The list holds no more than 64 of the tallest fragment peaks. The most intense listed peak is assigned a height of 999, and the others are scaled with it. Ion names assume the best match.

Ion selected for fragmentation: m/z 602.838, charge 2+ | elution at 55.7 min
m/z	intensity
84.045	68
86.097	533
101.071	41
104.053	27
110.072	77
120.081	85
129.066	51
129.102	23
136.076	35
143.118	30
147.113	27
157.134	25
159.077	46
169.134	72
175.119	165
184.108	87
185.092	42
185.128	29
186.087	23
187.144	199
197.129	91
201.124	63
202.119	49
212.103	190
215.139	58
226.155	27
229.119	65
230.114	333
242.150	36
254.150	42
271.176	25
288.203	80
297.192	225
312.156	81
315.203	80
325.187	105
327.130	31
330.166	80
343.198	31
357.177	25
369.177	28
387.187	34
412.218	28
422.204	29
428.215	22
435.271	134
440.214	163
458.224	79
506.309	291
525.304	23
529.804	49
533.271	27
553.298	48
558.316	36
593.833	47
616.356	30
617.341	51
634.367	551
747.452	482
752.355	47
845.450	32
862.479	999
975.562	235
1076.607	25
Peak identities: [(175.119, "y1+"), (288.203, "y2+"), (435.271, "y3+"), (506.309, "y4+"), (634.367, "y5+"), (747.452, "y6+"), (862.479, "y7+"), (975.562, "y8+"), (1076.607, "y9+"), (129.066, "b2+"), (230.114, "b3+"), (343.198, "b4+"), (458.224, "b5+"), (271.176, "y2-NH3+"), (617.341, "y5-NH3+"), (845.450, "y7-NH3+"), (529.804, "y9-H2O++"), (558.316, "y10-H2O++"), (212.103, "b3-H2O+"), (325.187, "b4-H2O+"), (440.214, "b5-H2O+"), (553.298, "b6-H2O+"), (101.071, "a2+"), (202.119, "a3+"), (315.203, "a4+"), (593.833, "precursor-H2O++"), (159.077, "internal-GT"), (187.144, "internal-TL-CO"), (197.129, "internal-TL-H2O"), (201.124, "internal-LD-CO"), (215.139, "internal-TL"), (229.119, "internal-LD"), (242.150, "internal-IQ"), (312.156, "internal-TLD-H2O"), (330.166, "internal-TLD"), (357.177, "internal-DIQ"), (387.187, "internal-GTLD"), (428.215, "internal-DIQA"), (84.045, "imm. Q-NH3"), (86.097, "imm. L/I"), (120.081, "imm. F")]
Interpretation: AGTLDIQAFLR
How sure: 99%
Modified residues: none | Molecular formula: C54H89N15O16 | Monoisotopic mass: 1203.6612 Da | Cleavages seen: 9 of 10 | Precursor neutral mass: 1203.661 Da | Residues the ladder does not order: A1-G2

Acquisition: The sample was prepared from Cupriavidus necator H16. The protease here was trypsin. Acquisition: HCD on Q Exactive HF.